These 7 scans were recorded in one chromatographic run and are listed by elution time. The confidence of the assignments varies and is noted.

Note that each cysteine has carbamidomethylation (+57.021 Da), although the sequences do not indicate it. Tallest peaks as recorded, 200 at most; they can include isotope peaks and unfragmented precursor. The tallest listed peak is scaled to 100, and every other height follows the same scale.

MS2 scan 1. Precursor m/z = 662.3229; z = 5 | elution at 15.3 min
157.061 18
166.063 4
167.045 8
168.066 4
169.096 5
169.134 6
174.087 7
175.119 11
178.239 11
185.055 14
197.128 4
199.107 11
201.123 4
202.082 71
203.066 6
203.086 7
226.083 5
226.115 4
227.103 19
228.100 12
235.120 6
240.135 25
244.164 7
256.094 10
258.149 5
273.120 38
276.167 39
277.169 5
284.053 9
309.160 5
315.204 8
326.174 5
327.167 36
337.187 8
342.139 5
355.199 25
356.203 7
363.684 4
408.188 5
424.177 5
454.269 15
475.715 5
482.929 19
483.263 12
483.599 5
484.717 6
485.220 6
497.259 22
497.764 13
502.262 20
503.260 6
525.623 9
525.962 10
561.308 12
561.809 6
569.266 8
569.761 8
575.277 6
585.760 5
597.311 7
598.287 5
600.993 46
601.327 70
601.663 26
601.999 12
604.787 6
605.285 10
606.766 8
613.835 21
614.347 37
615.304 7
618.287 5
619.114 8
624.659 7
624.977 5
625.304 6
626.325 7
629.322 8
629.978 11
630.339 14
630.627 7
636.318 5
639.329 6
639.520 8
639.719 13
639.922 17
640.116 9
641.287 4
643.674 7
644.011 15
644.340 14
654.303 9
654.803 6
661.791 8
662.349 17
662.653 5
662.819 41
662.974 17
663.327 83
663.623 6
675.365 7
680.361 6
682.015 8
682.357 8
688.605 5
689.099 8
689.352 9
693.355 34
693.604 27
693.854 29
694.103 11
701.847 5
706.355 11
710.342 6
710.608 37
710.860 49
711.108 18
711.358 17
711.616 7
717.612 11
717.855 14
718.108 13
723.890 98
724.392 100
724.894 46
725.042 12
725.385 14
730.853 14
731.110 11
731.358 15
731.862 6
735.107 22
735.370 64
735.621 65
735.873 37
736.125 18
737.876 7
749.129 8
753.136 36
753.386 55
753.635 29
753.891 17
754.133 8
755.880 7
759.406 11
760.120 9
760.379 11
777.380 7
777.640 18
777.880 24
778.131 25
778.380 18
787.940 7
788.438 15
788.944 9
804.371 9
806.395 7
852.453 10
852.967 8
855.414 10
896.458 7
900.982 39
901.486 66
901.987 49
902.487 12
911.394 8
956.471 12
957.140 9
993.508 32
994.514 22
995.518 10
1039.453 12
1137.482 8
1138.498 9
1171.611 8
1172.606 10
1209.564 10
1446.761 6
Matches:
* SNAVS(ph)PTRNEENGAPEKPVEKPHEKPETR | probable, 90%
* SNAVSPT(ph)RNEENGAPEKPVEKPHEKPETR | unlikely, 5%
Monoisotopic mass: 3306.5630 Da
Observed mass: 3306.578 Da
Stretches of unproven order: S1-N2, V4-N12, G13-A14, V19-E20, E24-K25, P26-E27
Explained peaks (best match):
ion	m/z
y1	175.119
y2	276.167
y4	502.262
y6	759.406
y7	896.458
y8	993.508
y8++	497.259
y9++	561.308
y11++	675.365
y12	1446.761
y12++	723.890
y12+++	482.929
y13++	787.940
y13+++	525.623
y14++	852.453
y15++	900.982
y15+++	600.993
y17+++	643.674
b2	202.082
b3	273.120
b2-NH3	185.055
b3-NH3	256.094
a2	174.087
internal PVE	326.174
internal PEK-H2O	337.187
internal PEK	355.199
internal EKPV	454.269
internal PEKPVE	680.361
b2 isotope	203.086
y2 isotope	277.169
internal PEK isotope	356.203
y12+++ isotope	483.263
y12+++ 2nd isotope	483.599
y8++ isotope	497.764
y9++ isotope	561.809
y15+++ isotope	601.327
y15+++ 2nd isotope	601.663
y15+++ 3rd isotope	601.999
y17+++ isotope	644.011
y17+++ 2nd isotope	644.340
y12++ isotope	724.392
y12++ 2nd isotope	724.894
y15++ isotope	901.486
y15++ 2nd isotope	901.987
y15++ 3rd isotope	902.487
y8 isotope	994.514
y8 2nd isotope	995.518

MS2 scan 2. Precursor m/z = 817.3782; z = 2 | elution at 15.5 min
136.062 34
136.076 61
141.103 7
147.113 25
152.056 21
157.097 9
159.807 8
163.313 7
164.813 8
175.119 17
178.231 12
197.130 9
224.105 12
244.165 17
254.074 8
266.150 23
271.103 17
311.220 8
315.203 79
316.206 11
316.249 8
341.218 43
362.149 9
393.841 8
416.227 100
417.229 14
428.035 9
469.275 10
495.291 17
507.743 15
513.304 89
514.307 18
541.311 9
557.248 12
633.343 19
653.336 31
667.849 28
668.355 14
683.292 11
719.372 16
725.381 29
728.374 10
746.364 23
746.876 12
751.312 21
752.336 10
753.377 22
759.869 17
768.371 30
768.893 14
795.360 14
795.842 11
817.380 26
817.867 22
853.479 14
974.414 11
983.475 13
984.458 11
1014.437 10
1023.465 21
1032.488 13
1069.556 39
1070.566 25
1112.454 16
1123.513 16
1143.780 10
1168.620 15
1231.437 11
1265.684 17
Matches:
* SNS(ph)PVSEKPDPTPAK | probable, 85%
* S(ph)NSPVSEKPDPTPAK | unlikely, 15%
Monoisotopic mass: 1632.7396 Da
Observed mass: 1632.742 Da
Stretches of unproven order: S1-S3, S6-E7, P9-D10, P11-T12, P13-A14
Explained peaks (best match):
ion	m/z
y1	147.113
y3	315.203
y5	513.304
y7	725.381
y8	853.479
y10	1069.556
y11	1168.620
y12	1265.684
y12++	633.343
y5-H2O	495.291
y13-H3PO4++	667.849
b3-H3PO4	271.103
b10-H3PO4	1023.465
p++	817.380
y3 isotope	316.206
y5 isotope	514.307
y13-H3PO4++ isotope	668.355
y10 isotope	1070.566

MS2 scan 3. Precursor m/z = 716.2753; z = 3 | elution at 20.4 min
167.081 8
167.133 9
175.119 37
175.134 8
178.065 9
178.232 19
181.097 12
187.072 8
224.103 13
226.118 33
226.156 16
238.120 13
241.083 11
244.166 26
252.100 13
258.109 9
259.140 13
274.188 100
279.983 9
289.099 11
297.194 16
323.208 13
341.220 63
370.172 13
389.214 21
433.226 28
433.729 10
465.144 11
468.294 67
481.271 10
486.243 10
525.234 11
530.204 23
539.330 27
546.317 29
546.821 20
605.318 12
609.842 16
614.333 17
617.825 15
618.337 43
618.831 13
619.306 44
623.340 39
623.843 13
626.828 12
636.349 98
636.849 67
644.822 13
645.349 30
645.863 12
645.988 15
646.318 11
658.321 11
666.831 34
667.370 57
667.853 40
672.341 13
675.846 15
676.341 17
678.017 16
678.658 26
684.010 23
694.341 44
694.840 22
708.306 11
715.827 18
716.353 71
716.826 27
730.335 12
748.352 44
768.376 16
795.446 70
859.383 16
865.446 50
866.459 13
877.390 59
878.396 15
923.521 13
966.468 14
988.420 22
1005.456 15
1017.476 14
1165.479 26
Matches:
* SGPQCSS(ph)PTCQEETEDVR | likely, 80%
* SGPQCS(ph)SPTCQEETEDVR | unlikely, 15%
* SGPQCSSPT(ph)CQEETEDVR | unlikely, 5%
Observed mass: 2145.804 Da
Explained peaks (best match):
ion	m/z
y1	175.119
y2	274.188
y3	389.214
y5	619.306
y6	748.352
y7	877.390
y8	1005.456
y9	1165.479
b4	370.172
b5	530.204
y6-H2O	730.335
y7-H2O	859.383
y8-NH3	988.420
b3-H2O	224.103
y7 isotope	878.396

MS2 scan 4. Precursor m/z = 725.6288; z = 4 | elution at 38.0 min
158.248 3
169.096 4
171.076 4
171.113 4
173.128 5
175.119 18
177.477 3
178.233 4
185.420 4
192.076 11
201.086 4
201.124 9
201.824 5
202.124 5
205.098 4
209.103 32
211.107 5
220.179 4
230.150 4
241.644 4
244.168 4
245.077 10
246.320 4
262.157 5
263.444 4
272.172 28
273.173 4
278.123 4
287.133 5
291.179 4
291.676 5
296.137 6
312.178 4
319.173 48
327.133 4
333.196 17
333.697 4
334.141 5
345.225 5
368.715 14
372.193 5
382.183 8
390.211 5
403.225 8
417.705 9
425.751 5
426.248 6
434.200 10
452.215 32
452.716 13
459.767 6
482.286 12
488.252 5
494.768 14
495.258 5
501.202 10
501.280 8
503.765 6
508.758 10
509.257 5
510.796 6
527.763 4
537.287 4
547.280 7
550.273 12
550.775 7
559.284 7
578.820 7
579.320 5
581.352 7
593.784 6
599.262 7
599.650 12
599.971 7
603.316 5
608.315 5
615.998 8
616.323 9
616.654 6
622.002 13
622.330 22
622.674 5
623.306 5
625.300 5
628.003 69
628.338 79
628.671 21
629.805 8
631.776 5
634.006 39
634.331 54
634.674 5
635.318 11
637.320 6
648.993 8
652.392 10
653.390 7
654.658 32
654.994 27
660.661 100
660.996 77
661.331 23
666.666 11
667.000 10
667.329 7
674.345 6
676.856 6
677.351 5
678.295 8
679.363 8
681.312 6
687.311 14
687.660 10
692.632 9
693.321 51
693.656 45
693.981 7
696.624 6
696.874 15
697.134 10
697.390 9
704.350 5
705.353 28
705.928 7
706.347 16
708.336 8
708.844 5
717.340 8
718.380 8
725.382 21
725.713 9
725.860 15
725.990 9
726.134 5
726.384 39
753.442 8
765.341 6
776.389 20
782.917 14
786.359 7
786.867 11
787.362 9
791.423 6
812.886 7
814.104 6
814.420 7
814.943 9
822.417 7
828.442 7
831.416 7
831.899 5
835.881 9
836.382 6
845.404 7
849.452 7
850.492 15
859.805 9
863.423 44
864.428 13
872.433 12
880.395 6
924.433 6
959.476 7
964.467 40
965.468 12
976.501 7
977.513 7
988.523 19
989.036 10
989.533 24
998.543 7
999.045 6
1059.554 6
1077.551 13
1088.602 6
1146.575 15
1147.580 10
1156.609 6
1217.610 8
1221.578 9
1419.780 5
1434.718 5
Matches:
* AHSAQIAKPIRPGHY(ph)PASSPTAVHAVR | probable, 85%
Monoisotopic mass: 2898.4766 Da
Observed mass: 2898.486 Da
Stretches of unproven order: A1-H2, A4-I6, K8-G13, H14-S19, A25-V26
Explained peaks:
ion	m/z
y1	175.119
y3	345.225
y4	482.286
y4++	241.644
y5	581.352
y5++	291.179
y6	652.392
y7	753.442
y8	850.492
y8++	425.751
y14++	786.867
y21++	1146.575
b2	209.103
b3	296.137
b6	608.315
b7	679.363
y7-NH3++	368.715
y10-H2O++	503.765
b3-H2O	278.123
y6 isotope	653.390
y14++ isotope	787.362

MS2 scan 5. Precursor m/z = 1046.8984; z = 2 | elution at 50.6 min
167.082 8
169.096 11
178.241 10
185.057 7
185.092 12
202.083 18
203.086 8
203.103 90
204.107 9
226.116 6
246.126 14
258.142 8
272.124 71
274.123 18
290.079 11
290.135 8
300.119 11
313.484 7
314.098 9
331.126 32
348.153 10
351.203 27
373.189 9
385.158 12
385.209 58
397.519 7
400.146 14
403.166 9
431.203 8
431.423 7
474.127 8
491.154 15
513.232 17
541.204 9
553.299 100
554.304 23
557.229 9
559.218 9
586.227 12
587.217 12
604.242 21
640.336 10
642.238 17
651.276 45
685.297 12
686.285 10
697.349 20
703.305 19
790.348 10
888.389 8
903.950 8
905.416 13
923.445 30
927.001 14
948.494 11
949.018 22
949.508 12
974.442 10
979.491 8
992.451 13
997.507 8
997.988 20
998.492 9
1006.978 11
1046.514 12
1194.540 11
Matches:
* SNECLVSDS(ph)PEGSPALS(ph)PS | confident, 98%
Monoisotopic mass: 2091.7745 Da
Observed mass: 2091.782 Da
Stretches of unproven order: S1-N2, D8-S13, P14-S17, P18-S19
Explained peaks:
ion	m/z
y2	203.103
y6	651.276
b2	202.083
b3	331.126
b4	491.154
b5	604.242
b6	703.305
b7	790.348
y2-H2O	185.092
y3-H3PO4	272.124
y4-H3PO4	385.209
y6-H3PO4	553.299
y7-H3PO4	640.336
y8-H3PO4	697.349
y10-H3PO4	923.445
b2-NH3	185.057
b3-NH3	314.098
b4-NH3	474.127
b5-H2O	586.227
b5-NH3	587.217
b6-H2O	685.297
b6-NH3	686.285
internal PA	169.096
internal CL-CO	246.126
internal CL	274.123
internal EC	290.079
internal CLV	373.189
internal ECL	403.166
y2 isotope	204.107
y6-H3PO4 isotope	554.304

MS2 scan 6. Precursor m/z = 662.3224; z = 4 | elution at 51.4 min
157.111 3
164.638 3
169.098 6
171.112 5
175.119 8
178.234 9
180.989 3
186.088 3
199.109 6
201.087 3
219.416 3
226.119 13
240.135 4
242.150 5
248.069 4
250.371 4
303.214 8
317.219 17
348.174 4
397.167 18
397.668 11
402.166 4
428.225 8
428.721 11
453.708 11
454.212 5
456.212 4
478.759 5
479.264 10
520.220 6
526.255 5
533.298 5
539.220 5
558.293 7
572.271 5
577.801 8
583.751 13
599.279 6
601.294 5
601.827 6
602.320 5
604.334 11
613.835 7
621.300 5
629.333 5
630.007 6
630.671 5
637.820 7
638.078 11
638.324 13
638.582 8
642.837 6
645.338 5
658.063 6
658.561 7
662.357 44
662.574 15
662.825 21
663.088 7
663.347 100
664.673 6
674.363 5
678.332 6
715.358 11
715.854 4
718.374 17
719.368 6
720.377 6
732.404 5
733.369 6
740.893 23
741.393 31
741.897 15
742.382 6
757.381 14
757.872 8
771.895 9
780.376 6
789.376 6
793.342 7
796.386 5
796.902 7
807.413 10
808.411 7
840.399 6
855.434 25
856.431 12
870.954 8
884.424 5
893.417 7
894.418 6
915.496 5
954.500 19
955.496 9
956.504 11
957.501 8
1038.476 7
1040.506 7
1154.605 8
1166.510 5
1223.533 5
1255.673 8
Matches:
* KS(ph)SSSVHLMEPQTTVVHNATDGIK | unlikely, 30%
* KSSS(ph)SVHLMEPQTTVVHNATDGIK | unlikely, 25%
* KSSSS(ph)VHLMEPQTTVVHNATDGIK | unlikely, 25%
* KSS(ph)SSVHLMEPQTTVVHNATDGIK | unlikely, 20%
Observed mass: 2645.260 Da
Explained peaks (best match):
ion	m/z
y3	317.219
y5	533.298
y6	604.334
y7	718.374
y8	855.434
y8++	428.225
y9	954.500
y11	1154.605
y12	1255.673
y14++	740.893
b7++	397.167
b8++	453.708
b10	1166.510
b10++	583.751
y15-NH3++	796.902
b6-H3PO4	558.293
b7-H3PO4++	348.174
p-H3PO4++++	637.820
p-NH3++++	658.063
internal NATD	402.166
internal EPQT	456.212
b7++ isotope	397.668
b8++ isotope	454.212
y14++ isotope	741.393
y14++ 2nd isotope	741.897
y8 isotope	856.431
y9 isotope	955.496
y9 2nd isotope	956.504
y9 3rd isotope	957.501

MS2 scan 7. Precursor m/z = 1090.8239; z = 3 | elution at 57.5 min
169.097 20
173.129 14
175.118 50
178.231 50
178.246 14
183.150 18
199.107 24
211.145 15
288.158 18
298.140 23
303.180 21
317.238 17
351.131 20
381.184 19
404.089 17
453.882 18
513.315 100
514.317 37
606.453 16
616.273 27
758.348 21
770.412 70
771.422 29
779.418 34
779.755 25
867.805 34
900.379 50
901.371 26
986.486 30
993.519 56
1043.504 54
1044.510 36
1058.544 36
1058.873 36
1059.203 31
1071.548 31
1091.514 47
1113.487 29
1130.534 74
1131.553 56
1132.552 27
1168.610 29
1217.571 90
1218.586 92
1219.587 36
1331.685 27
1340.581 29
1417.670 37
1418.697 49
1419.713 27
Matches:
* GDADTRTNS(ph)PDLDSQSLSLSSGTDQEPLQR | likely, 65%
* GDADTRT(ph)NSPDLDSQSLSLSSGTDQEPLQR | unlikely, 10%
* GDADT(ph)RTNSPDLDSQSLSLSSGTDQEPLQR | unlikely, 10%
Observed mass: 3269.450 Da
Explained peaks (best match):
ion	m/z
y1	175.118
y2	303.180
y4	513.315
y6	770.412
y8	986.486
y9	1043.504
y10	1130.534
y11	1217.571
y13	1417.670
b6	616.273
b9-H3PO4	900.379
b13-H3PO4	1340.581
internal PL-CO	183.150
internal PL	211.145
y4 isotope	514.317
y6 isotope	771.422
y9 isotope	1044.510

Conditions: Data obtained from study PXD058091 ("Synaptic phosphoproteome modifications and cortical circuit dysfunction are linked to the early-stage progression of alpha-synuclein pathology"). The sample was obtained from Mus musculus. Mice were injected in the cortex or striatum with mouse alpha-synuclein preformed fibrils (PFFs) or monomeric alpha-synuclein as control to model early synucleinopathy. Phosphoproteomics of sensorimotor cortex homogenates 3 months post-injection compares PFF- versus monomer-injected animals for each injection site. Sample details: strain: C57; material: sensorimotor cortex homogenate; treatment: monomeric alpha-synuclein (control); time: 3 months post-injection; extract: phosphopeptide enrichment (PolyMAC). The protein sample was treated with trypsin for digestion. Precursors were fragmented using HCD; instrument: Orbitrap Fusion Lumos.